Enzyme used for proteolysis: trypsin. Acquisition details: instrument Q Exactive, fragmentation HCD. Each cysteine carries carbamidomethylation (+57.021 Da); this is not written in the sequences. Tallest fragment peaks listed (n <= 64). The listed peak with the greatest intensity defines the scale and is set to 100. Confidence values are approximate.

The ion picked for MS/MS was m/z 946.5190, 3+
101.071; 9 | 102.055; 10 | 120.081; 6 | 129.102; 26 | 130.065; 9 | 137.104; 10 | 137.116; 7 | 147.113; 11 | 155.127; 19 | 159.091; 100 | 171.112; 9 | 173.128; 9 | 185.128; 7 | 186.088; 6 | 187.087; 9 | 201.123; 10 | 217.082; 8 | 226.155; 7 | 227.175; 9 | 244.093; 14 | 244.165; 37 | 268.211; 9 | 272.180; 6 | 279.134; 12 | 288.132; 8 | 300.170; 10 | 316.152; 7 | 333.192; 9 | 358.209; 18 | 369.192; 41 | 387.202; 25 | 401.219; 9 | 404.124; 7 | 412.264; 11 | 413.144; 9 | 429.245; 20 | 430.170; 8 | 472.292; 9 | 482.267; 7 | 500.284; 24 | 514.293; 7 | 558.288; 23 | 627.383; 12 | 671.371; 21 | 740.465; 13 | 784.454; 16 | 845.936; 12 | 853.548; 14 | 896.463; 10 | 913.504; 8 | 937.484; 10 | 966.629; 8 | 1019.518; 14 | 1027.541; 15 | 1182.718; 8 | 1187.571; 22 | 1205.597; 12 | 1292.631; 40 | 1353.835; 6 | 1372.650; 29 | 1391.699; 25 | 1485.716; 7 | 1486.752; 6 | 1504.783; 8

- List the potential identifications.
  LKNTGLLLLSEVALGQCNELLEANPK 99%

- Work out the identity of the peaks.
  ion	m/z
imm. Q	101.071
imm. E	102.055
y1-H2O+	129.102
y1+	147.113
y2-H2O+	226.155
y2+	244.165
SEV internal	316.152
y3+	358.209
CNE internal	404.124
y4+	429.245
b5+	514.293
y5+	558.288
b6+	627.383
y6+	671.371
b7+	740.465
y7+	784.454
b8+	853.548
y8-NH3+	896.463
y8+	913.504
b9+	966.629
y9+	1027.541
b11+	1182.718
y10+	1187.571
y12+	1372.650

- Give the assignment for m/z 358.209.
  The identity of the m/z 358.209 peak is y3+: the last 3 residues (NPK), charge 1+.

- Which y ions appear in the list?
  y1, y2, y3, y4, y5, y6, y7, y8, y9, y10 and y12.

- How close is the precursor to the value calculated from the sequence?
  With a calculated m/z of 946.5196, the error comes to -0.6 ppm.

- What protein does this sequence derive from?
  Poly [ADP-ribose] polymerase 2 (PARP2, Q9UGN5), residues 479 to 504.